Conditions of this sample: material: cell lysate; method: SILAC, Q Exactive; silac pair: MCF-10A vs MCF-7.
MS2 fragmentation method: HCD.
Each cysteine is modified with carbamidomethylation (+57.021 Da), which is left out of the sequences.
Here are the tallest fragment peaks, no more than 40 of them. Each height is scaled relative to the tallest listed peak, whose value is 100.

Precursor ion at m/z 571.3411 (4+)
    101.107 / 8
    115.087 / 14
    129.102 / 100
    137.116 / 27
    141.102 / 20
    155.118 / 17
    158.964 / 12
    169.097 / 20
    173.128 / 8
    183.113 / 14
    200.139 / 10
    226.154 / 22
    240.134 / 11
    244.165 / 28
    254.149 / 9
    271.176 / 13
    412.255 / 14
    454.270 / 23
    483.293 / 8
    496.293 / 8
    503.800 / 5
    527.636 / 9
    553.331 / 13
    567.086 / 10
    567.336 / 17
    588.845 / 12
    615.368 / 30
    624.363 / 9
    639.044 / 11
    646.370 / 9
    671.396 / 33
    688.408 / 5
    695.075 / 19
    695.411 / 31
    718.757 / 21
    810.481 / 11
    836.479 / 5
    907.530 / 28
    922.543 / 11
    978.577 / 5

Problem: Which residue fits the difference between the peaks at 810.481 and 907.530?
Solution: The difference is 97.049, which corresponds to proline (P), residue mass 97.053.

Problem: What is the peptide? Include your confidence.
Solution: KAAPAPKAQKGQKAPAQKAPAPK
Match probability: 99%

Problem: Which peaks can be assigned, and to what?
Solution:
* 101.107 = a1
* 129.102 = y1-18
* 141.102 = int(AP-28)
* 169.097 = int(AP)
* 183.113 = b2-17
* 200.139 = b2
* 226.154 = y2-18
* 240.134 = int(AAP)
* 244.165 = y2
* 254.149 = b3-17
* 271.176 = b3
* 412.255 = y4
* 454.270 = y9^2
* 483.293 = y5
* 503.800 = y20^4
* 567.086 = precursor-17^4
* 567.336 = precursor-17^4 13C
* 588.845 = b12^2
* 615.368 = y18^3
* 624.363 = b19^3
* 639.044 = y19^3
* 646.370 = y13^2
* 671.396 = y20^3
* 688.408 = b14^2
* 695.075 = y21^3
* 695.411 = y21^3 13C
* 718.757 = y22^3
* 810.481 = y8
* 836.479 = b17^2
* 907.530 = y9
* 922.543 = y18^2
* 978.577 = y10